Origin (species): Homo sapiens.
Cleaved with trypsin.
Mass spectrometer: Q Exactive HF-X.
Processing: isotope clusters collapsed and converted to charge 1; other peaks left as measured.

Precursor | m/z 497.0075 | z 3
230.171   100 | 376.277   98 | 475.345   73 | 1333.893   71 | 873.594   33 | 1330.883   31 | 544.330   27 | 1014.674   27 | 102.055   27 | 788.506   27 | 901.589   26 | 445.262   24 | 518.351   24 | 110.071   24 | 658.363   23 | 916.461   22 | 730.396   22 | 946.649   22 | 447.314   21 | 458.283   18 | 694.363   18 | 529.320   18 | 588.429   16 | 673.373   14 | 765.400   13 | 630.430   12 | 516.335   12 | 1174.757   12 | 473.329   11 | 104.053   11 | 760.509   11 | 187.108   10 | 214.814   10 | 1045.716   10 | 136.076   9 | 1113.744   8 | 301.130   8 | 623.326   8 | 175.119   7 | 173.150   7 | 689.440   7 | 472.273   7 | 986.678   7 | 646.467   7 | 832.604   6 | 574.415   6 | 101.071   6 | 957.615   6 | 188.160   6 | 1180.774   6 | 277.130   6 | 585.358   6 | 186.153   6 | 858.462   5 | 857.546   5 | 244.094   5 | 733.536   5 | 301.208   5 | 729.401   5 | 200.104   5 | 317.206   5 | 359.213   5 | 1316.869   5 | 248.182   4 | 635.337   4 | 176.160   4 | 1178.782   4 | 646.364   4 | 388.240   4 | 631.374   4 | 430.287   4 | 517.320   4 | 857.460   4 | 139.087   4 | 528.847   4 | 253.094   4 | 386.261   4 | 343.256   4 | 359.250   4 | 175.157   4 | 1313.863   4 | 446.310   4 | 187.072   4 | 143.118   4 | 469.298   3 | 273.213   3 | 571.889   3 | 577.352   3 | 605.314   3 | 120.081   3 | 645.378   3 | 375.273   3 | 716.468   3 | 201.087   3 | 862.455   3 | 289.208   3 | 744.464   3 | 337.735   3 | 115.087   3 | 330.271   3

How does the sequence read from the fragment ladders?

A neutral mass of 1488.001 Da follows from the precursor at m/z 497.0075 with charge 3+.

y ions in order from the C-terminus, measured from water plus a proton (19.018):
y1 376.277: +357.259 = K(+229.16)
y2 475.345: +99.068 = V
y3 588.429: +113.084 = L/I
Final y -> MH+: 900.58 = an open gap

With a proton (1.007) as the starting point, the b ladder from the N-terminus reads:
b1 317.206: +316.199 = S with the terminal +229.16
b3 788.506: +471.300 = a gap, perhaps K(+229.16) + N
b4 901.589: +113.083 = L/I
b5 1014.674: +113.085 = L/I
b6 1113.744: +99.070 = V
From the final b ion to the full peptide (MH+, water subtracted): 357.25 = K(+229.16)

Reading, N- to C-terminus: [+229.1629]-S[471.300 Da]LLVK[+229.1629] (unresolved stretches are given as masses). L is written for L/I.

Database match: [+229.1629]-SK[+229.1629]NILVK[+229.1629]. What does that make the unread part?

471.300 = K[+229.1629]N (calculated 471.301)
Its calculated mass is 1488.001 Da, and the precursor gives 1488.001.

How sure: very high
Peaks accounted for:
y1+ +K[+229.1629] 376.277
y2+ +V 475.345
y3+ +L 588.429
b1+ +[+229.1629]-S 317.206
b2++ +K[+229.1629] 337.735
b3+ +N 788.506
b4+ +I 901.589
b5+ +L 1014.674
b6+ +V 1113.744
y1-NH3+ 359.250
a1+ 289.208
a2+ 646.467
a3+ 760.509
a4+ 873.594
a5+ 986.678
tag ion 230.171